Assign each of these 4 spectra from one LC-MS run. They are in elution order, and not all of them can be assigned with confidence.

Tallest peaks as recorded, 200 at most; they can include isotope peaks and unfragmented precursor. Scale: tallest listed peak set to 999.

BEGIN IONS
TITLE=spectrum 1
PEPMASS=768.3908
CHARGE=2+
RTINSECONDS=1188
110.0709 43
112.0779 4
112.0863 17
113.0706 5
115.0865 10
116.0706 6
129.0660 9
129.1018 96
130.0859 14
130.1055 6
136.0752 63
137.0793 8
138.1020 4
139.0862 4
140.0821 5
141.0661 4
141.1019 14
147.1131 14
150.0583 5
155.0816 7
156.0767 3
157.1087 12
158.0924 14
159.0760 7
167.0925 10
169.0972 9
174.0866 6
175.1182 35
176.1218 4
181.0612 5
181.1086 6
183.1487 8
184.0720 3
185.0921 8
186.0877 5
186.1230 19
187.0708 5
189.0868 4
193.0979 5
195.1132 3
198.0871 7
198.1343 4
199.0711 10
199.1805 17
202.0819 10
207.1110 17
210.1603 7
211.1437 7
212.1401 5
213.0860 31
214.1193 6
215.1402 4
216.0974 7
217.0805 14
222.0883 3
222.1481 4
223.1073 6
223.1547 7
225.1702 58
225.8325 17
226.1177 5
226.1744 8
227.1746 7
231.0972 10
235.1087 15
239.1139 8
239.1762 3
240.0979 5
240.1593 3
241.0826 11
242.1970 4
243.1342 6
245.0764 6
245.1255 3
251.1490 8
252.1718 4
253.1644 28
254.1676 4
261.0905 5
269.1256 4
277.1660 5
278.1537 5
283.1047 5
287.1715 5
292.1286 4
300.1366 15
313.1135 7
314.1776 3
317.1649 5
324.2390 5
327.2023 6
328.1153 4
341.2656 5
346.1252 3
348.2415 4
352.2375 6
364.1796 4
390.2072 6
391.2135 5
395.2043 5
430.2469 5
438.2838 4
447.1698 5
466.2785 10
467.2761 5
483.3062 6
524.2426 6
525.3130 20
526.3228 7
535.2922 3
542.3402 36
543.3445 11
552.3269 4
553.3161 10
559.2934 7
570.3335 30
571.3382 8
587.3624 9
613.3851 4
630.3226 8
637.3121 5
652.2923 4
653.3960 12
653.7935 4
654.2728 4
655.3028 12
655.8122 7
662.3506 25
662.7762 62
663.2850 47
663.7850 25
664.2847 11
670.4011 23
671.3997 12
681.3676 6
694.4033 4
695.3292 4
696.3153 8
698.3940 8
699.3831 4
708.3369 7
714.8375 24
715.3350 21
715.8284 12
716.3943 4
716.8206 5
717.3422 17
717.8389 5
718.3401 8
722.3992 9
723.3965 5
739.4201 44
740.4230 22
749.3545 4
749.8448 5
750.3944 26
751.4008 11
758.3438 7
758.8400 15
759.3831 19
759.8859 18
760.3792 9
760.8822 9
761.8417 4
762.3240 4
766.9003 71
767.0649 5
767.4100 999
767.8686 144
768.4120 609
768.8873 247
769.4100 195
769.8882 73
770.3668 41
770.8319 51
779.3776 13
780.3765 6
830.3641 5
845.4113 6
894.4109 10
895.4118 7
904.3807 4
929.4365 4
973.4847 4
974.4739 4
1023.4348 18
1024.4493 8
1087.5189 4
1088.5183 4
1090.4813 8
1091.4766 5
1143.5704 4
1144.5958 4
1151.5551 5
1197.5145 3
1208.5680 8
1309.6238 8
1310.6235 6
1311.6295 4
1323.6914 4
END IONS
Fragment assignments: y1 +R (175.1182) | y5 (637.3121) | y6 +A (708.3369) | y7 +A (779.3776) | y8 +D (894.4109) | y9 +E (1023.4348) | y10 +K (1151.5551) | y11 +G (1208.5680) | y12 +T (1309.6238) | y12++ (655.3028) | b2 +LI (227.1746) | y1-H2O (157.1087) | y1-NH3 (158.0924) | a2 (199.1805) | precursor-H2O++ (759.3831) | immonium R-NH3 (112.0863) | immonium Y (136.0752) | immonium Y isotope (137.0793) | y1 isotope (176.1218) | precursor-H2O++ isotope (759.8859) | y7 isotope (780.3765) | y8 isotope (895.4118) | y12 isotope (1310.6235) | y12 2nd isotope (1311.6295)
Candidate: LITGKEDAANNYAR
Conf.: 85%
Measured neutral mass: 1534.767 Da

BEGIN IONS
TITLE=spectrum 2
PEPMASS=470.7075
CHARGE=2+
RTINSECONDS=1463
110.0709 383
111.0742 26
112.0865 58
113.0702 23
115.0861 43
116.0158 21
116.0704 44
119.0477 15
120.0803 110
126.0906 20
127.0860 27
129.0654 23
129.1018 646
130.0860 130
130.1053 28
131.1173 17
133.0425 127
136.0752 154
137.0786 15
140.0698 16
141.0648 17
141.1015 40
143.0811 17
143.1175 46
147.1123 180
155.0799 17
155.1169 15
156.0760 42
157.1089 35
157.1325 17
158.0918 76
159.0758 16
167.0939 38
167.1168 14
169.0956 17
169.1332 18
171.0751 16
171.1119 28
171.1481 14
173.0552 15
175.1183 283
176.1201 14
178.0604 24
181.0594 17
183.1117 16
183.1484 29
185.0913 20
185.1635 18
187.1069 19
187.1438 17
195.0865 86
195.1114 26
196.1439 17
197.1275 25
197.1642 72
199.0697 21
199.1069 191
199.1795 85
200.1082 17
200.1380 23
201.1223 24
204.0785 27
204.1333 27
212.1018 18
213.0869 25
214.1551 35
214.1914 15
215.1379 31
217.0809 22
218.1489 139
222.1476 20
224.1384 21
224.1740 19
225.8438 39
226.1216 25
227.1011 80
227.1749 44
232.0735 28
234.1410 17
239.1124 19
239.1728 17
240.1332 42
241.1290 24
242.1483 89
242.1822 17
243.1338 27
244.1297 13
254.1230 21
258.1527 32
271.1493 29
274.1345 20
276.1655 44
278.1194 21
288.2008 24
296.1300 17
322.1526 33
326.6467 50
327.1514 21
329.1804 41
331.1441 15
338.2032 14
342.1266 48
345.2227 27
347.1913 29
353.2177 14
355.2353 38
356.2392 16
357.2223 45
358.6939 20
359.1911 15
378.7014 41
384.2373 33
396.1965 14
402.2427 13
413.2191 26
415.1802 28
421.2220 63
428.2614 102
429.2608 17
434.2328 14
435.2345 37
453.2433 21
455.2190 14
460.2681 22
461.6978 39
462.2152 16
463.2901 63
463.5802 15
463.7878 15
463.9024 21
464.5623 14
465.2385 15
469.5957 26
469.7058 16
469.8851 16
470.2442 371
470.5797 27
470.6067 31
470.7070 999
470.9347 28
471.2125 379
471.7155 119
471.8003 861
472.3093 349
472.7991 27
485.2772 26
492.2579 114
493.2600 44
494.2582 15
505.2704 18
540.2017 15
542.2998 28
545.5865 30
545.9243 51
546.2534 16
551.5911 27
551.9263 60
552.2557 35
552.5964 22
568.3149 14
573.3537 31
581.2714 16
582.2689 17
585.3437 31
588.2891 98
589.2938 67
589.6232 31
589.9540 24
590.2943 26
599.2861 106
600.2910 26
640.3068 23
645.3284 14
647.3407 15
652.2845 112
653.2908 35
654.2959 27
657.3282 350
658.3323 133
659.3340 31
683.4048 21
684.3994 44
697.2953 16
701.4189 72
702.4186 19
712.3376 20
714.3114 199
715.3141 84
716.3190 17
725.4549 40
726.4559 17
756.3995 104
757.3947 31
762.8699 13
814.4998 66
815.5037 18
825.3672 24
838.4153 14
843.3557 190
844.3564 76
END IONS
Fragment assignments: y1 +R (175.1183) | y2 +T (276.1655) | y3 +H (413.2191) | y5 +EG (599.2861) | y6 +D (714.3114) | y7 +E (843.3557) | b2 +PE (227.1011) | b3 +D (342.1266) | y1-H2O (157.1089) | y1-NH3 (158.0918) | y2-H2O (258.1527) | y3-NH3 (396.1965) | y5-H2O (581.2714) | y6-NH3 (697.2953) | a2 (199.1069) | precursor-H2O++ (461.6978) | precursor++ (470.7070) | immonium H (110.0709) | immonium R-NH3 (112.0865) | immonium H isotope (111.0742) | y1 isotope (176.1201) | a2 isotope (200.1082) | precursor++ isotope (471.2125) | precursor++ 2nd isotope (471.7155) | y5 isotope (600.2910) | y6 isotope (715.3141) | y6 2nd isotope (716.3190) | y7 isotope (844.3564)
Candidate: PEDEGHTR
Conf.: 98%
Measured neutral mass: 939.400 Da

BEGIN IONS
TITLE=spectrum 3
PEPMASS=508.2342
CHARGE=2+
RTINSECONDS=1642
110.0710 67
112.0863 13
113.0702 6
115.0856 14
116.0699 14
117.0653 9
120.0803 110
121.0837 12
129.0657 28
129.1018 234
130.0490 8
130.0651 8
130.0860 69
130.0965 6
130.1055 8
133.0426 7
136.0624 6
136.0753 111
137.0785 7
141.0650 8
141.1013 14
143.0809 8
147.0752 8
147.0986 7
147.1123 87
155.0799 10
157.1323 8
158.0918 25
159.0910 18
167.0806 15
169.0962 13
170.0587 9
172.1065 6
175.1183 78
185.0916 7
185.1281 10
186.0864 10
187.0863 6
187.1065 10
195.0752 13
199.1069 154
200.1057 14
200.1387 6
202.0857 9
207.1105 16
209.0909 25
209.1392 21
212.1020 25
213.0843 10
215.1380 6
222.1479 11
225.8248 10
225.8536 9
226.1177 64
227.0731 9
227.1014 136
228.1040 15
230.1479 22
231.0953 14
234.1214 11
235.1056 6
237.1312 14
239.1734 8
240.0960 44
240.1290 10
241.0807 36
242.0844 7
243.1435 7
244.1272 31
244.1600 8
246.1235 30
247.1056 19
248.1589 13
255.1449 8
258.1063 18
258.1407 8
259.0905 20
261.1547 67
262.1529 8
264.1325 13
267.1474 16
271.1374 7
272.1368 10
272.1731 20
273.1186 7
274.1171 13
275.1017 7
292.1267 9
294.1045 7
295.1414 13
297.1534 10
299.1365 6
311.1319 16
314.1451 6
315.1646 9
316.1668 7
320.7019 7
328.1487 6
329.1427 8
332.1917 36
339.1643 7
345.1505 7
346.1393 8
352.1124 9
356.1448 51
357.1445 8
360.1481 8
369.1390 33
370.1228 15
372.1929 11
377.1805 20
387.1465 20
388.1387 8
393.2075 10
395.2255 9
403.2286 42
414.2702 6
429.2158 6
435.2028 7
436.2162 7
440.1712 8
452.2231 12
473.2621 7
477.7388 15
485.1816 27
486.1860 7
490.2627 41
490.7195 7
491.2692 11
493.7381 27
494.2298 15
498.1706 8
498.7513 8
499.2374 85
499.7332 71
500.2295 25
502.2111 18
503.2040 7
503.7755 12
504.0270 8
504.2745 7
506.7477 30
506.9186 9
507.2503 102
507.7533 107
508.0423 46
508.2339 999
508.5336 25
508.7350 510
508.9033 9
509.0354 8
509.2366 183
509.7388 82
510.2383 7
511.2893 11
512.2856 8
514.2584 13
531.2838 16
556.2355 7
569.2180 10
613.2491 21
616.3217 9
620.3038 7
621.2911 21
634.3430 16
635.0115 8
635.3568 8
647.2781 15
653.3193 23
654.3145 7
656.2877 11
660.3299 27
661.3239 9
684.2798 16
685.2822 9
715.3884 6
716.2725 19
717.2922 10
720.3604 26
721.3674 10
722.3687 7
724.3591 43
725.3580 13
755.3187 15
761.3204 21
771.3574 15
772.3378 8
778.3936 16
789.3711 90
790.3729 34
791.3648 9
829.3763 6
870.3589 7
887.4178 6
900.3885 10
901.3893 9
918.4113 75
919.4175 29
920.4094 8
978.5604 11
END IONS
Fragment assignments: y1 +K (147.1123) | y2 +N (261.1547) | y3 +A (332.1917) | y4 +A (403.2286) | y5 +Q (531.2838) | y6 +E (660.3299) | y7 +E (789.3711) | y8 +E (918.4113) | b2 +PE (227.1014) | b3 +E (356.1448) | b4 +E (485.1816) | b5 +Q (613.2491) | b6 +A (684.2798) | b7 +A (755.3187) | y1-H2O (129.1018) | y1-NH3 (130.0860) | y2-H2O (243.1435) | y2-NH3 (244.1272) | y3-NH3 (315.1646) | y5-NH3 (514.2584) | y7-H2O (771.3574) | y7-NH3 (772.3378) | b2-H2O (209.0909) | a2 (199.1069) | a3 (328.1487) | a6 (656.2877) | precursor-H2O++ (499.2374) | precursor++ (508.2339) | internal-QAA (271.1374) | internal-EQA-H2O (311.1319) | internal-EQA (329.1427) | internal-EEQ-H2O (369.1390) | internal-EEQ (387.1465) | b2 isotope (228.1040) | b3 isotope (357.1445) | b4 isotope (486.1860) | precursor++ isotope (508.7350) | precursor++ 2nd isotope (509.2366) | precursor++ 3rd isotope (509.7388) | b6 isotope (685.2822) | y7 isotope (790.3729) | y8 isotope (919.4175)
Candidate: PEEEQAANK
Conf.: 99%
Measured neutral mass: 1014.454 Da

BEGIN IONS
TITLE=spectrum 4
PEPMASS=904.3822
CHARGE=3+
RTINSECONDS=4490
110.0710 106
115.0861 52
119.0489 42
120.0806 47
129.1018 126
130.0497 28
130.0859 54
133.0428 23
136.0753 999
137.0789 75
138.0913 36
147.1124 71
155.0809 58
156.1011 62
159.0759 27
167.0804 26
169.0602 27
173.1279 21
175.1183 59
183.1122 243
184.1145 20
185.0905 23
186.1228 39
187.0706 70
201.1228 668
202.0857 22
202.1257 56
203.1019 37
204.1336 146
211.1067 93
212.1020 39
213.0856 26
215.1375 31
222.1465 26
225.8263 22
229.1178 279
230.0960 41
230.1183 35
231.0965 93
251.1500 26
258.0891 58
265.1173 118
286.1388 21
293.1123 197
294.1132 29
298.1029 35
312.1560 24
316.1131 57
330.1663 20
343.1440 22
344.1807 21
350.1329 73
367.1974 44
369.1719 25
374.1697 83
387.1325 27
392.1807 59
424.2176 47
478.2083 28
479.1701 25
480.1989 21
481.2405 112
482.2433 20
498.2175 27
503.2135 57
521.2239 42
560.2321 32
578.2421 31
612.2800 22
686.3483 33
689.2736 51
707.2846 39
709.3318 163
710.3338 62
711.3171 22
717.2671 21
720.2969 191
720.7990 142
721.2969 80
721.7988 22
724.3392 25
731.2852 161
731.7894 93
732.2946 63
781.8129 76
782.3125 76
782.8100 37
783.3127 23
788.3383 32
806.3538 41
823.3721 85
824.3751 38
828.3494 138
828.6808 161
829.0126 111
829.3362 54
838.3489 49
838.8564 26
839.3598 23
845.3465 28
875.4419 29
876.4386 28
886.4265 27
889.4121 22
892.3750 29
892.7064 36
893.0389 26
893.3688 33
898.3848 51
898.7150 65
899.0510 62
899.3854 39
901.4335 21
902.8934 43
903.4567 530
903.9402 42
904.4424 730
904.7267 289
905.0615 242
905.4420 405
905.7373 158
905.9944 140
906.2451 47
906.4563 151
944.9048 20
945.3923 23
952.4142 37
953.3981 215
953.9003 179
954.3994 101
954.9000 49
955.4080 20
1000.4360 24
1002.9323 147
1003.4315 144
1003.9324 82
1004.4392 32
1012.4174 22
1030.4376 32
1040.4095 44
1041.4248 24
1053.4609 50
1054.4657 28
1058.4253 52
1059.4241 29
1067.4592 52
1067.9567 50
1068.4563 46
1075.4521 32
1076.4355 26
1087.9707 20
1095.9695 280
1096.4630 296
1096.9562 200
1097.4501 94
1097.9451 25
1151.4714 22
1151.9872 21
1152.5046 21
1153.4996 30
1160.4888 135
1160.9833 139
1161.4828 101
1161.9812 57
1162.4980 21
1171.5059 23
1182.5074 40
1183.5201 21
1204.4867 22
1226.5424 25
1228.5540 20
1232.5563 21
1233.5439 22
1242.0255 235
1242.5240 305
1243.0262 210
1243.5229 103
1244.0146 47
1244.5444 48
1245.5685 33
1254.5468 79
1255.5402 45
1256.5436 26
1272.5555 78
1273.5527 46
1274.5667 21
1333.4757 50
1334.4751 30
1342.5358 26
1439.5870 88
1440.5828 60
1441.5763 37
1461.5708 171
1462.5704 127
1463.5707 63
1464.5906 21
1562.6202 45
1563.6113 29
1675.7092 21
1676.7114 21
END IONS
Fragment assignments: none
Candidate: no peptide assigned
Measured neutral mass: 2710.125 Da

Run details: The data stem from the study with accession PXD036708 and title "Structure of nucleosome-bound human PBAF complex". The analysed material came from Homo sapiens. Structural study of the recombinant 13-subunit human PBAF chromatin remodeling complex bound to an in vitro acetylated nucleosome in the ADP-BeF3 state. Cross-linking mass spectrometry of the PBAF-nucleosome complex supported cryo-EM model building; the three runs are repeat injections of one cross-linked sample. Experimental condition: strain: Expi293F; material: purified recombinant PBAF complex bound to acetylated nucleosome; treatment: DSS cross-linking with ADP-BeF3. The digest was prepared with trypsin. Tandem mass spectra were obtained on Q Exactive by means of HCD fragmentation.